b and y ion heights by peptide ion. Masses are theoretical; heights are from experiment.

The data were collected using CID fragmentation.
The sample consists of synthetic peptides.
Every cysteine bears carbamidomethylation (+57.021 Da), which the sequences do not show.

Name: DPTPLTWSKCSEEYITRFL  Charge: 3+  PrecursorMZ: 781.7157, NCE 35
1015.506 = 999 "y16++"
1032.988 = 415 "b17++"
1106.523 = 390 "b18++"
659.311 = 259 "y10++"
766.874 = 238 "y12++"
701.819 = 225 "b12++"
536.319 = 189 "y4"
649.403 = 185 "y5"
766.340 = 165 "b13++"
910.438 = 159 "y14++"
812.466 = 148 "y6"
1066.030 = 140 "y17++"
723.358 = 125 "y11++"
847.872 = 114 "b14++"
904.414 = 107 "b15++"
859.914 = 99 "y13++"
279.170 = 99 "y2"
941.509 = 98 "y7"
314.135 = 88 "b3"
966.980 = 83 "y15++"
954.938 = 79 "b16++"
435.271 = 69 "y3"
811.398 = 67 "b7"
625.319 = 65 "b6"
1157.584 = 61 "y9"
1070.552 = 60 "y8"
1114.556 = 58 "y18++"
637.298 = 55 "b11++"
1317.614 = 55 "y10"
898.430 = 53 "b8"
524.271 = 52 "b5"
1026.526 = 44 "b9"
471.258 = 43 "y7++"
579.295 = 40 "y9++"
411.187 = 38 "b4"
325.205 = 23 "y5++"
1273.588 = 11 "b11"
1186.556 = 9 "b10"
1402.631 = 9 "b12"
1531.673 = 3 "b13"
1532.741 = 2 "y12"

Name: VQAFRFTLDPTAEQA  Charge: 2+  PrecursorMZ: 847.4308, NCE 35
1078.568 = 999 "b9"
616.294 = 626 "y6"
963.541 = 601 "b8"
802.907 = 419 "b14++"
731.321 = 368 "y7"
1347.706 = 161 "b12"
1476.748 = 160 "b13"
738.878 = 97 "b13++"
1276.668 = 95 "b11"
749.409 = 61 "b6"
602.341 = 59 "b5"
1092.521 = 42 "y10"
1466.727 = 37 "y13"
945.452 = 36 "y9"
674.356 = 32 "b12++"
347.156 = 26 "y3"
1248.622 = 25 "y11"
733.867 = 21 "y13++"
418.193 = 21 "y4"
1395.690 = 20 "y12"
1175.621 = 16 "b10"
299.171 = 10 "b3"
850.457 = 10 "b7"
624.815 = 10 "y11++"
797.897 = 8 "y14++"
638.838 = 8 "b11++"
519.241 = 7 "y5"
446.240 = 7 "b4"
698.349 = 4 "y12++"
482.274 = 2 "b8++"
539.788 = 1 "b9++"
588.314 = 1 "b10++"
1594.786 = 1 "y14"
1604.807 = 1 "b14"
844.405 = 1 "y8"

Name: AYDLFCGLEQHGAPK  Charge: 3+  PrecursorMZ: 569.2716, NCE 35
736.354 = 999 "y13++"
622.298 = 434 "y11++"
678.840 = 312 "y12++"
548.764 = 164 "y10++"
350.135 = 130 "b3"
235.108 = 116 "b2"
817.885 = 80 "y14++"
463.219 = 47 "b4"
468.749 = 37 "y9++"
610.287 = 26 "b5"
383.696 = 18 "y7++"
770.318 = 11 "b6"
244.166 = 11 "y2"
940.423 = 9 "b8"
372.224 = 6 "y4"
936.490 = 6 "y9"
637.342 = 5 "y6"
766.384 = 5 "y7"
509.283 = 5 "y5"
440.238 = 4 "y8++"
731.825 = 4 "b13++"
315.203 = 3 "y3"
319.174 = 2 "y6++"
827.339 = 2 "b7"
696.306 = 1 "b12++"
1069.466 = 1 "b9"
255.145 = 1 "y5++"
1096.520 = 1 "y10"
780.351 = 1 "b14++"
879.468 = 1 "y8"
1243.589 = 1 "y11"
186.616 = 1 "y4++"
1197.525 = 1 "b10"